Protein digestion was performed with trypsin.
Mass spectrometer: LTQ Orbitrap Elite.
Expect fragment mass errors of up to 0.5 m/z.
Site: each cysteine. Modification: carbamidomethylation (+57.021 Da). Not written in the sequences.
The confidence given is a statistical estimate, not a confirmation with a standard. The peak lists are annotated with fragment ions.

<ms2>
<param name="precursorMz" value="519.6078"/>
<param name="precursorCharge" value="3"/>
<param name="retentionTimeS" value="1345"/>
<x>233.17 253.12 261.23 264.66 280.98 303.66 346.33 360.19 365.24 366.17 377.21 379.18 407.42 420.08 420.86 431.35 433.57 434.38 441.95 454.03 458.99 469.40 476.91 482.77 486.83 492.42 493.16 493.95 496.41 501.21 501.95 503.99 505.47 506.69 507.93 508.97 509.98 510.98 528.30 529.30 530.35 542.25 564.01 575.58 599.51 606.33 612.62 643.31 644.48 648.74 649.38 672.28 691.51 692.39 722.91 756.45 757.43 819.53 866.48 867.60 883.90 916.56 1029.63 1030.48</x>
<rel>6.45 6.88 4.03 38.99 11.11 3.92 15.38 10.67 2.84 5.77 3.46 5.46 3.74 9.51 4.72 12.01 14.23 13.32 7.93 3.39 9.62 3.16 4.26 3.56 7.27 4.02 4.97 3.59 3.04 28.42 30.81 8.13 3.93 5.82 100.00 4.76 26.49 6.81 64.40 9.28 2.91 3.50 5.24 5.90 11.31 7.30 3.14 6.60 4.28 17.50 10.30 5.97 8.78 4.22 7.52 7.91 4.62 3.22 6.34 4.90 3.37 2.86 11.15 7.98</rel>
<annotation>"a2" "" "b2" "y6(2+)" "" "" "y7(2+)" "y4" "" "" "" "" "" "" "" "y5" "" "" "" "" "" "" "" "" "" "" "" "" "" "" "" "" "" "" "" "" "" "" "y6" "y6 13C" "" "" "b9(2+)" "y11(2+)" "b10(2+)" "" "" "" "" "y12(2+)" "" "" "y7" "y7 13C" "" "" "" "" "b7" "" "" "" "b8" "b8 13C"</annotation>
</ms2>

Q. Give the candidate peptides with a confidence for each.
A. LFFHHALYPAGGAR
Certainty: 0.99